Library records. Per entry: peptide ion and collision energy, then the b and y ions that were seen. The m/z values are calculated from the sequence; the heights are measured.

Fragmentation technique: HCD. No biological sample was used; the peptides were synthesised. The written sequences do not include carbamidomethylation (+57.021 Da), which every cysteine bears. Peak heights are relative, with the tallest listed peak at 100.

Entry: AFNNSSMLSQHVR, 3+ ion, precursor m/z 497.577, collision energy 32
x:175.119; rel_int:34; id:y1
x:206.127; rel_int:3; id:y3 2+
x:219.113; rel_int:31; id:b2
x:274.187; rel_int:18; id:y2
x:313.672; rel_int:9; id:y5 2+
x:333.156; rel_int:4; id:b3
x:370.214; rel_int:14; id:y6 2+
x:411.246; rel_int:33; id:y3
x:435.734; rel_int:11; id:y7 2+
x:479.250; rel_int:18; id:y8 2+
x:522.766; rel_int:25; id:y9 2+
x:539.305; rel_int:24; id:y4
x:579.788; rel_int:17; id:y10 2+
x:626.337; rel_int:100; id:y5
x:636.809; rel_int:31; id:y11 2+
x:710.344; rel_int:4; id:y12 2+
x:739.421; rel_int:93; id:y6
x:752.303; rel_int:2; id:b7
x:870.461; rel_int:33; id:y7
x:957.493; rel_int:36; id:y8
x:1044.526; rel_int:24; id:y9

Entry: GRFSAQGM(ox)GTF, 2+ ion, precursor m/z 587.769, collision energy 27
x:166.086; rel_int:67; id:y1
x:214.130; rel_int:18; id:b2
x:260.137; rel_int:2; id:b5 2+
x:267.134; rel_int:31; id:y2
x:324.155; rel_int:9; id:y3
x:352.677; rel_int:4; id:b7 2+
x:361.198; rel_int:7; id:b3
x:426.195; rel_int:17; id:b8 2+
x:448.230; rel_int:15; id:b4
x:454.706; rel_int:10; id:b9 2+
x:471.191; rel_int:5; id:y4
x:505.230; rel_int:40; id:b10 2+
x:519.267; rel_int:40; id:b5
x:528.212; rel_int:16; id:y5
x:647.326; rel_int:100; id:b6
x:656.271; rel_int:6; id:y6
x:704.347; rel_int:39; id:b7
x:727.308; rel_int:3; id:y7
x:851.383; rel_int:73; id:b8
x:908.404; rel_int:42; id:b9
x:961.408; rel_int:8; id:y9
x:1009.452; rel_int:38; id:b10

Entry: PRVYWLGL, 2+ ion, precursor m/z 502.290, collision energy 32
x:132.102; rel_int:46; id:y1
x:189.123; rel_int:65; id:y2
x:254.161; rel_int:7; id:b2
x:302.207; rel_int:3; id:y3
x:351.690; rel_int:17; id:b5 2+
x:353.230; rel_int:3; id:b3
x:408.232; rel_int:4; id:b6 2+
x:436.742; rel_int:4; id:b7 2+
x:516.293; rel_int:30; id:b4
x:702.372; rel_int:100; id:b5
x:815.456; rel_int:61; id:b6
x:872.478; rel_int:36; id:b7

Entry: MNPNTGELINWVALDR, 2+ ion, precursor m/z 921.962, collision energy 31
x:175.119; rel_int:21; id:y1
x:246.091; rel_int:26; id:b2
x:290.146; rel_int:15; id:y2
x:403.230; rel_int:14; id:y3
x:457.186; rel_int:2; id:b4
x:474.267; rel_int:49; id:y4
x:558.234; rel_int:4; id:b5
x:573.336; rel_int:25; id:y5
x:744.298; rel_int:4; id:b7
x:759.415; rel_int:23; id:y6
x:799.420; rel_int:100; id:y14 2+
x:856.442; rel_int:7; id:y15 2+
x:857.382; rel_int:3; id:b8
x:873.458; rel_int:66; id:y7
x:970.466; rel_int:2; id:b9
x:986.542; rel_int:46; id:y8
x:1099.626; rel_int:37; id:y9
x:1228.668; rel_int:12; id:y10
x:1285.690; rel_int:40; id:y11
x:1386.738; rel_int:27; id:y12
x:1500.781; rel_int:8; id:y13
x:1597.833; rel_int:12; id:y14

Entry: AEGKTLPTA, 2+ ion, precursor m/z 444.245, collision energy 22
x:191.103; rel_int:9; id:y2
x:201.087; rel_int:63; id:b2
x:288.155; rel_int:33; id:y3
x:349.198; rel_int:20; id:b7 2+
x:399.721; rel_int:54; id:b8 2+
x:408.727; rel_int:8; id:y8 2+
x:600.335; rel_int:39; id:b6
x:630.382; rel_int:4; id:y6
x:687.404; rel_int:100; id:y7
x:697.388; rel_int:53; id:b7
x:798.436; rel_int:26; id:b8
x:816.446; rel_int:4; id:y8

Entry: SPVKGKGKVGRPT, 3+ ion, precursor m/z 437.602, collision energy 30
x:185.092; rel_int:31; id:b2
x:217.118; rel_int:5; id:y2
x:284.160; rel_int:9; id:b3
x:329.206; rel_int:8; id:y6 2+
x:357.716; rel_int:8; id:y7 2+
x:391.748; rel_int:22; id:b8 2+
x:412.255; rel_int:4; id:b4
x:421.764; rel_int:6; id:y8 2+
x:430.241; rel_int:45; id:y4
x:441.282; rel_int:13; id:b9 2+
x:450.275; rel_int:46; id:y9 2+
x:469.277; rel_int:4; id:b5
x:514.322; rel_int:100; id:y10 2+
x:529.309; rel_int:65; id:y5
x:563.856; rel_int:96; id:y11 2+
x:612.383; rel_int:22; id:y12 2+
x:654.393; rel_int:4; id:b7
x:714.426; rel_int:18; id:y7
x:899.542; rel_int:10; id:y9

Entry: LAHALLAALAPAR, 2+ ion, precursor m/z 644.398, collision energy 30
x:175.119; rel_int:10; id:y1
x:185.128; rel_int:2; id:b2
x:322.187; rel_int:84; id:b3
x:343.209; rel_int:20; id:y3
x:393.224; rel_int:60; id:b4
x:414.246; rel_int:23; id:y4
x:506.309; rel_int:49; id:b5
x:527.330; rel_int:20; id:y5
x:552.338; rel_int:100; id:y11 2+
x:587.856; rel_int:11; id:y12 2+
x:598.367; rel_int:42; id:y6
x:619.393; rel_int:26; id:b6
x:669.404; rel_int:89; id:y7
x:690.430; rel_int:18; id:b7
x:761.467; rel_int:15; id:b8
x:782.488; rel_int:92; id:y8
x:874.551; rel_int:8; id:b9
x:895.572; rel_int:100; id:y9
x:945.588; rel_int:6; id:b10
x:966.609; rel_int:99; id:y10
x:1103.668; rel_int:5; id:y11

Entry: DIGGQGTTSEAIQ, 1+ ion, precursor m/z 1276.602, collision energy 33
x:147.076; rel_int:65; id:y1
x:229.118; rel_int:64; id:b2
x:260.160; rel_int:65; id:y2
x:286.140; rel_int:36; id:b3
x:331.198; rel_int:14; id:y3
x:343.161; rel_int:42; id:b4
x:460.240; rel_int:14; id:y4
x:471.220; rel_int:100; id:b5
x:528.241; rel_int:87; id:b6
x:629.289; rel_int:89; id:b7
x:648.320; rel_int:11; id:y6
x:730.337; rel_int:45; id:b8
x:817.369; rel_int:23; id:b9
x:934.448; rel_int:4; id:y9
x:946.411; rel_int:30; id:b10
x:991.469; rel_int:4; id:y10
x:1017.448; rel_int:52; id:b11
x:1048.491; rel_int:7; id:y11
x:1130.532; rel_int:8; id:b12

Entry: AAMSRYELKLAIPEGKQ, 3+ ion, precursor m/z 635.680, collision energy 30
x:143.081; rel_int:4; id:b2
x:147.076; rel_int:75; id:y1
x:275.171; rel_int:9; id:y2
x:279.648; rel_int:6; id:y5 2+
x:332.193; rel_int:15; id:y3
x:336.190; rel_int:2; id:y6 2+
x:405.184; rel_int:2; id:b7 2+
x:461.235; rel_int:3; id:y4
x:492.298; rel_int:4; id:y9 2+
x:517.255; rel_int:3; id:b5
x:525.774; rel_int:5; id:b9 2+
x:548.840; rel_int:4; id:y10 2+
x:558.288; rel_int:100; id:y5
x:582.316; rel_int:31; id:b10 2+
x:617.834; rel_int:34; id:b11 2+
x:671.372; rel_int:14; id:y6
x:674.376; rel_int:16; id:b12 2+
x:680.318; rel_int:3; id:b6
x:694.893; rel_int:1; id:y12 2+
x:722.903; rel_int:2; id:b13 2+
x:742.409; rel_int:16; id:y7
x:772.943; rel_int:1; id:y13 2+
x:787.424; rel_int:7; id:b14 2+
x:809.361; rel_int:20; id:b7
x:815.935; rel_int:4; id:b15 2+
x:816.459; rel_int:4; id:y14 2+
x:855.493; rel_int:12; id:y8
x:879.982; rel_int:17; id:b16 2+
x:881.980; rel_int:3; id:y15 2+
x:922.445; rel_int:31; id:b8
x:983.588; rel_int:1; id:y9
x:1050.540; rel_int:11; id:b9
x:1163.624; rel_int:2; id:b10
x:1234.661; rel_int:3; id:b11
x:1347.745; rel_int:6; id:b12

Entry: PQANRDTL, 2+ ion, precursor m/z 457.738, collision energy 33
x:132.102; rel_int:6; id:y1
x:226.119; rel_int:24; id:b2
x:233.150; rel_int:3; id:y2
x:297.156; rel_int:3; id:b3
x:341.667; rel_int:8; id:b6 2+
x:392.191; rel_int:6; id:b7 2+
x:504.278; rel_int:2; id:y4
x:618.321; rel_int:14; id:y5
x:682.327; rel_int:3; id:b6
x:689.358; rel_int:100; id:y6
x:783.374; rel_int:4; id:b7
x:817.416; rel_int:86; id:y7

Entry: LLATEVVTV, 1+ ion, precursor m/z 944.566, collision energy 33
x:118.086; rel_int:1; id:y1
x:219.134; rel_int:27; id:y2
x:227.175; rel_int:100; id:b2
x:298.213; rel_int:55; id:b3
x:318.202; rel_int:5; id:y3
x:399.260; rel_int:41; id:b4
x:528.303; rel_int:78; id:b5
x:627.371; rel_int:57; id:b6
x:726.440; rel_int:5; id:b7
x:827.487; rel_int:2; id:b8

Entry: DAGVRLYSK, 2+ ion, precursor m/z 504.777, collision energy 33
x:147.113; rel_int:48; id:y1
x:187.071; rel_int:32; id:b2
x:234.145; rel_int:54; id:y2
x:244.093; rel_int:20; id:b3
x:306.677; rel_int:2; id:b6 2+
x:343.161; rel_int:3; id:b4
x:383.235; rel_int:2; id:y6 2+
x:388.208; rel_int:2; id:b7 2+
x:397.208; rel_int:11; id:y3
x:411.745; rel_int:29; id:y7 2+
x:431.725; rel_int:1; id:b8 2+
x:447.264; rel_int:100; id:y8 2+
x:499.262; rel_int:22; id:b5
x:510.292; rel_int:5; id:y4
x:612.346; rel_int:14; id:b6
x:666.393; rel_int:12; id:y5
x:765.462; rel_int:6; id:y6
x:775.410; rel_int:30; id:b7
x:822.483; rel_int:39; id:y7
x:862.442; rel_int:25; id:b8

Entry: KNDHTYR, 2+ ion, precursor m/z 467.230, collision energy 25
x:175.119; rel_int:21; id:y1
x:243.145; rel_int:6; id:b2
x:288.648; rel_int:5; id:y4 2+
x:338.182; rel_int:9; id:y2
x:346.162; rel_int:3; id:y5 2+
x:358.172; rel_int:25; id:b3
x:380.175; rel_int:1; id:b6 2+
x:403.183; rel_int:54; id:y6 2+
x:439.230; rel_int:29; id:y3
x:495.231; rel_int:7; id:b4
x:576.289; rel_int:69; id:y4
x:596.279; rel_int:5; id:b5
x:691.316; rel_int:48; id:y5
x:759.342; rel_int:8; id:b6
x:805.359; rel_int:100; id:y6

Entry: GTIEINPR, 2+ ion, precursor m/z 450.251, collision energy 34
x:159.076; rel_int:11; id:b2
x:175.119; rel_int:7; id:y1
x:272.172; rel_int:18; id:y2
x:386.215; rel_int:21; id:y3
x:401.203; rel_int:2; id:b4
x:499.299; rel_int:76; id:y4
x:628.330; rel_int:100; id:b6
x:741.425; rel_int:35; id:y6